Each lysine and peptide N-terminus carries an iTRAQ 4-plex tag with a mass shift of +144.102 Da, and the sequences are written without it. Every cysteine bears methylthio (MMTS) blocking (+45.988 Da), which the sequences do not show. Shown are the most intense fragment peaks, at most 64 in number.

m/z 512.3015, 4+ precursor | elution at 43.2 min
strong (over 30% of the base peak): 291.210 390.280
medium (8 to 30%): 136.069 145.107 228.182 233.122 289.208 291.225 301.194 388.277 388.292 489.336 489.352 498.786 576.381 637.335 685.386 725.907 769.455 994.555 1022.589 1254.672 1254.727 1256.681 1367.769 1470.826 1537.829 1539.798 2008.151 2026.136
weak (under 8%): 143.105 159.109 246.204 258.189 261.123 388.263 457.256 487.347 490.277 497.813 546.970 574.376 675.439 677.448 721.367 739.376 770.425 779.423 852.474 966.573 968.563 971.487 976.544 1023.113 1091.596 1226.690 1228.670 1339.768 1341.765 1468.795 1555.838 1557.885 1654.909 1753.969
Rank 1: ISYESKPYITSVVK
Match confidence: almost certain, 99%
Modified residues: only the fixed ones
Monoisotopic mass: 2045.1774 Da
Error: -0.3 ppm
Neutral mass: 2045.177 Da
Residues whose order the peaks leave open: S2-E4, S5-K6, P7-Y8
Peaks accounted for:
258.189,b1
291.210,y1
390.280,y2
489.352,y3
490.277,b3-H2O
498.786,b6++
576.381,y4
637.335,b4
685.386,b9++
770.425,b11-H2O++
779.423,b11++
1256.681,b8
1470.826,b10

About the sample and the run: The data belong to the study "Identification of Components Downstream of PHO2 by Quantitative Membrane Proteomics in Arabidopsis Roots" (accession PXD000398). This one is from Arabidopsis thaliana. Recorded for this sample: material: root; fraction: SCX fraction 48. The peptides come from proteins digested with trypsin. Data were collected on TripleTOF 5600.